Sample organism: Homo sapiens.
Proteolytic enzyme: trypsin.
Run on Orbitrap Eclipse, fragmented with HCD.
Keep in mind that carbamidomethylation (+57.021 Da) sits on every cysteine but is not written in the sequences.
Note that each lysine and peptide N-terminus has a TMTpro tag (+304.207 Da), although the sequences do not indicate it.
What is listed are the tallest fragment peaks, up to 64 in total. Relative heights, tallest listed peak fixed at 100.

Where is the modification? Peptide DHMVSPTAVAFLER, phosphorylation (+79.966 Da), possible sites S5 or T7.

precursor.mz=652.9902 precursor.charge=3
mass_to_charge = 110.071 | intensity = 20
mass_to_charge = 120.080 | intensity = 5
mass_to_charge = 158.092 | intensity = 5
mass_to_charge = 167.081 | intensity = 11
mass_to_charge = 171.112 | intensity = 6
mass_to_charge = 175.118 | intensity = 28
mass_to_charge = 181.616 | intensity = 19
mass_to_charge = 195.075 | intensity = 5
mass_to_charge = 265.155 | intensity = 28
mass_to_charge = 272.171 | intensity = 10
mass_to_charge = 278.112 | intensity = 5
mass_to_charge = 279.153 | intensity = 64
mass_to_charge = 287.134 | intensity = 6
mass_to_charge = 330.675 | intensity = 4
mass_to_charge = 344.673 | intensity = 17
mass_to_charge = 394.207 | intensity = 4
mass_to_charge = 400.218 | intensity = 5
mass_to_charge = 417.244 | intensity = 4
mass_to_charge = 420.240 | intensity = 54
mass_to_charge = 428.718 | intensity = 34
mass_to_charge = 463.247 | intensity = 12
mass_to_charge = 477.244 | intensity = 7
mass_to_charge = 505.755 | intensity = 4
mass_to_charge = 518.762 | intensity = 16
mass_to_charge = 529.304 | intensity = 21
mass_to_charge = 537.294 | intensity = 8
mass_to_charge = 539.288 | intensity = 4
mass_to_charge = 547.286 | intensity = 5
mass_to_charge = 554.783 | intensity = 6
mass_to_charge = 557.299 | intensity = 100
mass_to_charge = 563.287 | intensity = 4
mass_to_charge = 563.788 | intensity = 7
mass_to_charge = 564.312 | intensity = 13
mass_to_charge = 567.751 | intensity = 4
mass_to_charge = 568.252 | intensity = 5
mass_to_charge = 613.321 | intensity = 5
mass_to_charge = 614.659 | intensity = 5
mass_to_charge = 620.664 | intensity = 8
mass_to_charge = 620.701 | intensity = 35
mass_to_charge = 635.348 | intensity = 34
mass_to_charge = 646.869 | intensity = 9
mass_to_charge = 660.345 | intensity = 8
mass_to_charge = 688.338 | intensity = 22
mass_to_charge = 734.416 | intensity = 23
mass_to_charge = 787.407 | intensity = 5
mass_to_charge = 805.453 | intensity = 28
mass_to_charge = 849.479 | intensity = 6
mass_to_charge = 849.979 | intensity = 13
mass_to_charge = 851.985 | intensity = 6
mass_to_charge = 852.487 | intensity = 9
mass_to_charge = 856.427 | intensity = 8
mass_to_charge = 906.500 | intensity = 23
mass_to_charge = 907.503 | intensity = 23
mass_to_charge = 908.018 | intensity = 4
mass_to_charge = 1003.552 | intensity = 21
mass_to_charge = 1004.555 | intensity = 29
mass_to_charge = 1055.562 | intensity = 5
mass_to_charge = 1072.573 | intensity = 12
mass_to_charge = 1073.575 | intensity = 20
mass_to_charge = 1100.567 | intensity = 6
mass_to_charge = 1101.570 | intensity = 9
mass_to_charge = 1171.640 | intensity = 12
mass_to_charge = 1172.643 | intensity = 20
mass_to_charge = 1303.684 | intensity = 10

Modified at S5: DHMVS[Phospho]PTAVAFLER. The modification must be on S5, not on T7, to fit y8 at 906.500 and y9 at 1003.552.

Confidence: 0.99
Identified fragments:
m/z 110.07: H immonium
m/z 120.08: F immonium
m/z 158.09: y1-NH3
m/z 171.11: int. AV
m/z 175.12: y1
m/z 279.15: b2^2+
m/z 287.13: y2-NH3
m/z 344.67: b3^2+
m/z 394.21: b4^2+
m/z 400.22: y3-NH3
m/z 417.24: y3
m/z 420.24: b1
m/z 428.72: b5-H3PO4^2+
m/z 477.24: b6-H3PO4^2+
m/z 529.30: a2
m/z 539.29: b2-H2O
m/z 547.29: y4-NH3
m/z 557.30: b2
m/z 563.29: b8-H3PO4^2+
m/z 564.31: y4
m/z 567.75: b7-H2O^2+
m/z 568.25: b7-H2O^2+ isotope
m/z 635.35: y5
m/z 660.35: a3
m/z 688.34: b3
m/z 734.42: y6
m/z 787.41: b4
m/z 805.45: y7
m/z 856.43: b5-H3PO4
m/z 906.50: y8
m/z 907.50: y8 isotope
m/z 1003.55: y9
m/z 1072.57: y10-H3PO4
m/z 1171.64: y11-H3PO4